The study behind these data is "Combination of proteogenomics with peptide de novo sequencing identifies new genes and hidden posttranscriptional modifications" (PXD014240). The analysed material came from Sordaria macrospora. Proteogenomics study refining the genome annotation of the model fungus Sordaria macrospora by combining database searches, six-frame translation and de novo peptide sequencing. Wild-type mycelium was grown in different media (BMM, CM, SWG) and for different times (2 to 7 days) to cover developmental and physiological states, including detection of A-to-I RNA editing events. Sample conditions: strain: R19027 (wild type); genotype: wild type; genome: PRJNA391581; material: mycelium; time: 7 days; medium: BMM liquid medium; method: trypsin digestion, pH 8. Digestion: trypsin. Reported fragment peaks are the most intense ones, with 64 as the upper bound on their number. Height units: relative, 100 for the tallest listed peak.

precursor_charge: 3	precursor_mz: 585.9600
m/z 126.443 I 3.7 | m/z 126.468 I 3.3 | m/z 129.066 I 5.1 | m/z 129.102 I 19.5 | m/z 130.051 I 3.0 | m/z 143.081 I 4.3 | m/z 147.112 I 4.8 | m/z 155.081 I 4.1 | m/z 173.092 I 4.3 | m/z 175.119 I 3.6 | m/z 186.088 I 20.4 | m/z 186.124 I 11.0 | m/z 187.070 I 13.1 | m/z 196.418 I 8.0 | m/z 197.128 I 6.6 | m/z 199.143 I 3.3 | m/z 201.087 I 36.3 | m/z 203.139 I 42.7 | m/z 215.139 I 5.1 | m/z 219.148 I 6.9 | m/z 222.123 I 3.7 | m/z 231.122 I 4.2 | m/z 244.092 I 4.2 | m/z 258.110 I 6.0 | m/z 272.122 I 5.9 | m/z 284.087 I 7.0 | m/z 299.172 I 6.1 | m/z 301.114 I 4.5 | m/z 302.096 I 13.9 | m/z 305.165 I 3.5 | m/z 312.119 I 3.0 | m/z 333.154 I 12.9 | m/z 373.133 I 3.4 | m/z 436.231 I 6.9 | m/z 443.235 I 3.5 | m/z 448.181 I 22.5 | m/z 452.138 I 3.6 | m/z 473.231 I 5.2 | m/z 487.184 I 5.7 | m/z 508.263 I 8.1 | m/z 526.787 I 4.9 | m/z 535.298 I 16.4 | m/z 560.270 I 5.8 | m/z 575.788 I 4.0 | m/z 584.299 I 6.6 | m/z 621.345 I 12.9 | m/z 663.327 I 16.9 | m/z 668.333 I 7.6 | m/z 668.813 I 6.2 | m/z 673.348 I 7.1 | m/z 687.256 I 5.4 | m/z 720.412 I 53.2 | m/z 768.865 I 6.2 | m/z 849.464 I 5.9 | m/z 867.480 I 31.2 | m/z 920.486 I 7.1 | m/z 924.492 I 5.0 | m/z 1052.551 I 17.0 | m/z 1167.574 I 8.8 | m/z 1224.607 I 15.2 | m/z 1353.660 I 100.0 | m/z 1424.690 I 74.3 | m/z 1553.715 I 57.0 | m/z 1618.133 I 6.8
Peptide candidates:
1) GKHGQLVFGQDGEAEIA (prob. 0.99)
Modifications: none
Calculated mass: 1754.8588 Da
Backbone bonds with an ion: 12 of 16
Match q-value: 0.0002
Organism: Sordaria macrospora
Observed mass: 1754.858 Da
Peptide ends: one end was not made by the enzyme
Stretches of unproven order: G1-K2, H3-Q5, I16-A17
Peaks accounted for: int(EA-CO) at 173.092 | int(GQ) at 186.088 | b2+ at 186.124 | int(GE) at 187.070 | int(EA) at 201.087 | y2+ at 203.139 | int(QD) at 244.092 | int(GEA) at 258.110 | int(DGE-H2O) at 284.087 | int(GQL) at 299.172 | int(GQD) at 301.114 | int(DGE) at 302.096 | int(FGQ) at 333.154 | int(DGEA) at 373.133 | int(HGQL) at 436.231 | int(FGQD) at 448.181 | b5+ at 508.263 | b10++ at 526.787 | b11-NH3++ at 575.788 | b11++ at 584.299 | b6+ at 621.345 | b13-H2O++ at 668.333 | b13-NH3++ at 668.813 | b7+ at 720.412 | b15-NH3++ at 768.865 | b8-H2O+ at 849.464 | b8+ at 867.480 | b9+ at 924.492 | b10+ at 1052.551 | b11+ at 1167.574 | b12+ at 1224.607 | b13+ at 1353.660 | b14+ at 1424.690 | b15+ at 1553.715